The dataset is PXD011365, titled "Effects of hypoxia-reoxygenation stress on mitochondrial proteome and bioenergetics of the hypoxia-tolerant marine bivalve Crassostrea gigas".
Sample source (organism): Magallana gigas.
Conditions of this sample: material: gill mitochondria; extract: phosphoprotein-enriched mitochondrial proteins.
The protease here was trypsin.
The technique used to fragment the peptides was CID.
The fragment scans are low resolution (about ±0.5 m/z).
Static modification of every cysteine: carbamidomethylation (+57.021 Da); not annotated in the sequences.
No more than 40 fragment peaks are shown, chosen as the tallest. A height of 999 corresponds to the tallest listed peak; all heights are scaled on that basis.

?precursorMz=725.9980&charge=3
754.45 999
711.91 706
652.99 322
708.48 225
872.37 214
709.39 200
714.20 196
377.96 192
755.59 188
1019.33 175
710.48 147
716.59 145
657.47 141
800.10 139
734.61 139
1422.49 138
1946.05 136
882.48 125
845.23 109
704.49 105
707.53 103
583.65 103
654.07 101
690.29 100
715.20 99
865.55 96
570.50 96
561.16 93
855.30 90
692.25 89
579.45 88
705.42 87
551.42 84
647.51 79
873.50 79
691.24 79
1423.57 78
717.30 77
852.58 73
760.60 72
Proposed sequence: SGGDNFMYFFQQPPGGLGEK
How sure: highly likely
Mods: none | Molecular formula: C99H138N24O30S | Calculated mass: 2174.9731 Da | Matched intensity: 64% | Bond coverage: 7 of 19 | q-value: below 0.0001 | Order not shown by the fragments: S1-M7, P14-K20
Fragment annotation: 377.96 [y8^2+], 561.16 [b6-17], 570.50 [y11-18^2+], 579.45 [y11^2+], 583.65 [b10^2+], 652.99 [y12^2+], 657.47 [y7], 692.25 [b7-17], 711.91 [b12^2+], 734.61 [y13^2+], 754.45 [y8], 755.59 [y8 13C], 760.60 [b13^2+], 800.10 [y14^2+ or b14-18^2+], 855.30 [b8-17], 872.37 [b8], 882.48 [y9], 1019.33 [b9], 1422.49 [b12], 1423.57 [b12 13C]